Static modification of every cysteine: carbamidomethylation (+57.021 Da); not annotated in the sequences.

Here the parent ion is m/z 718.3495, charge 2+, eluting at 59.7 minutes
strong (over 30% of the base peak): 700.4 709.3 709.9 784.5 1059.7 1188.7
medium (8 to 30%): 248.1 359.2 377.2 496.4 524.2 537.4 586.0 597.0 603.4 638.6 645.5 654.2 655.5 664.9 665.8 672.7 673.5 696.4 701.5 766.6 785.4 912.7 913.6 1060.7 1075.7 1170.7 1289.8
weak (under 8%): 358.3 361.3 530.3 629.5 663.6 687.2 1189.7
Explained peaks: y3 (361.3), y5 (687.2), y6 (784.5), y7 (912.7), y8 (1059.7), y8 2+ (530.3), y10 2+ (638.6), b2 (248.1), b3 (377.2), b4 (524.2), b8 (1075.7), b10 (1289.8), b10 2+ (645.5), y6-H2O (766.6), y10-H2O 2+ (629.5), b3-H2O (359.2), a4 (496.4), y9-H2O 2+ or b9-H2O 2+ (586.0), y9-H2O or b9-H2O (1170.7), y9 or b9 (1188.7), precursor-H2O 2+ (709.3), y6 isotope (785.4), y7 isotope (913.6), y8 isotope (1060.7)
Interpretation: CSEFKPYYLTK
Estimated probability: 99%
Other possibilities: -
Chemical formula: C67H98N14O19S
Calculated monoisotopic mass: 1434.6853 Da
Precursor error: -0.6 ppm
Intensity explained: 67%
Cleavages seen: 8 of 10
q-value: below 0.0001
Protein match: HTH-type transcriptional regulator SarR (sarR, Q7A2M3)
Residues: 57-67

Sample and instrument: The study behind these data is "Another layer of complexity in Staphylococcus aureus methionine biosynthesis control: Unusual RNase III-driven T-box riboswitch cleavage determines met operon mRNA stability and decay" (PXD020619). The sample analysed here came from Staphylococcus aureus subsp. aureus str. Newman. The protease here was trypsin. Fragmentation was done with CID. Fragments were measured at unit resolution, so match them within 0.5 m/z.